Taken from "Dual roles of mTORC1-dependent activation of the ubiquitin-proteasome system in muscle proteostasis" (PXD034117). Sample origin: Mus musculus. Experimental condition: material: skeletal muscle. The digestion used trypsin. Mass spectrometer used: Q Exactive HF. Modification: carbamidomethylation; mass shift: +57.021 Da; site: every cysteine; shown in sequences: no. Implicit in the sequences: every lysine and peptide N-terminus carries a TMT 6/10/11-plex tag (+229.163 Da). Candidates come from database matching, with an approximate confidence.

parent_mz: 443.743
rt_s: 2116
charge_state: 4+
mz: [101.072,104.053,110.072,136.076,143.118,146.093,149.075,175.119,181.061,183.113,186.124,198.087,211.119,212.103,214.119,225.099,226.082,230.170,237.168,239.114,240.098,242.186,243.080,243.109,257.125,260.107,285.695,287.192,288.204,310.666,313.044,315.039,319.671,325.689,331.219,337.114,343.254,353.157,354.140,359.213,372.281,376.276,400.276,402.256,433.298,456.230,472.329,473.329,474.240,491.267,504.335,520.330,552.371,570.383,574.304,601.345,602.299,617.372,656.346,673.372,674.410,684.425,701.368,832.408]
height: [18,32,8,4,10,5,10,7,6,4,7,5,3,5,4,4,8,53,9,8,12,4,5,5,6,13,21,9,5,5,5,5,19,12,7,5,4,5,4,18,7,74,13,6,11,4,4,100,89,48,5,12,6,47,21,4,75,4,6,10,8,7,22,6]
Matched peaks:
376.28	y1
473.33	y2
237.17	y2^2
570.38	y3
285.70	y3^2
684.43	y4
359.21	b1
474.24	b2
602.30	b3
701.37	b4
832.41	b5
552.37	y3-18
456.23	b2-18
331.22	a1
574.30	a3
673.37	a4
212.10	int NP
243.11	int QN
257.13	int QQ
260.11	int MQ
101.07	imm Q
104.05	imm M
230.17	intact tag
Call: EDQVMQQNPPK - 99%
PTMs: only the fixed ones | Elemental formula: C70[13C]8H128N18[15N]2O24S | Monoisotopic mass: 1770.9340 Da | Matched intensity: 67% | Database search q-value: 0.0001 | Order not shown by the fragments: none